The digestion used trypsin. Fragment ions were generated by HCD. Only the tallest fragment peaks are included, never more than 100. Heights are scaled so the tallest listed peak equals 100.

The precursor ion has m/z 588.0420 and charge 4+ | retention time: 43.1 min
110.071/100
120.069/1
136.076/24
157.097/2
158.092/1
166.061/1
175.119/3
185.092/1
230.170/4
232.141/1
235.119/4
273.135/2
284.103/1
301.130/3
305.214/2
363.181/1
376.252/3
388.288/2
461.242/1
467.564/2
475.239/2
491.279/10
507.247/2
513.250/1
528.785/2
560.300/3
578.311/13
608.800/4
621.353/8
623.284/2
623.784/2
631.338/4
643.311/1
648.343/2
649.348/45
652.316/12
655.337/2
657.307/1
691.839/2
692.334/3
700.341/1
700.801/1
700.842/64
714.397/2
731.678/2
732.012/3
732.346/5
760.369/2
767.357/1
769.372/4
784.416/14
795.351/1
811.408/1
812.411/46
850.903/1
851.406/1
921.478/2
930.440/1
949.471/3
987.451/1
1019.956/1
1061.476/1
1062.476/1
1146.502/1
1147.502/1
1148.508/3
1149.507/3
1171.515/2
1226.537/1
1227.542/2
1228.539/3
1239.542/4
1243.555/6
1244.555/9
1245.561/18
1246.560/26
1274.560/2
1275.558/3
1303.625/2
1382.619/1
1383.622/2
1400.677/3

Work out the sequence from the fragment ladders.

The neutral mass of the precursor (m/z 588.0420, 4+) is 2348.139 Da.

We read the y series from the C-terminus, starting from water plus a proton (19.018):
y1 175.119: +156.101 = R
y2 232.141: +57.022 = G
y3 363.181: +131.040 = M
y? 1303.625: +940.444 = a stretch of undetermined residues
y? 1400.677: +97.052 = P
Subtract the last y ion from the whole peptide (MH+): 948.47 = a stretch of undetermined residues

The b ladder begins at 1.007 (a proton) and is read from the N-terminus:
b1 376.252: +375.245 = A with the terminal +304.21
b2 491.279: +115.027 = D
b3 578.311: +87.032 = S
b4 649.348: +71.037 = A
b5 812.411: +163.063 = Y
b6 949.471: +137.060 = H

Sequence with mass gaps: (tmtpro)-ADSAYHP<gap 940.444>MGR.

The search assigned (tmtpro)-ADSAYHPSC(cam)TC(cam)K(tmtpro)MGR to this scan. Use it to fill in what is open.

Gap 940.444 -> SC(cam)TC(cam)K(tmtpro) (940.443)
Its calculated mass is 2348.132 Da, and the precursor gives 2348.139.

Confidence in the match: almost certain
Interpreted peaks: {"110.071": "imm H", "136.076": "imm Y", "157.097": "int(PS-CO)", "158.092": "y1-NH3", "175.119": "y1", "185.092": "int(PS)", "232.141": "y2", "235.119": "int(HP)", "273.135": "int(YH-CO)", "301.130": "int(YH)", "305.214": "whole tag", "363.181": "y3", "376.252": "b1", "467.564": "y9^3", "475.239": "b6^2", "491.279": "b2", "513.250": "y10^3", "528.785": "y6^2", "560.300": "b3-H2O", "578.311": "b3", "608.800": "y7^2", "621.353": "a4", "631.338": "b4-H2O", "643.311": "y8-H2O^2", "649.348": "b4", "652.316": "y8^2", "691.839": "y9-H2O^2", "692.334": "y9-NH3^2", "700.842": "y9^2", "760.369": "y10-H2O^2", "769.372": "y10^2", "784.416": "a5", "812.411": "b5", "850.903": "y11^2", "851.406": "y11^2 M+1", "921.478": "a6", "949.471": "b6", "987.451": "y14^2", "1303.625": "y8", "1400.677": "y9"}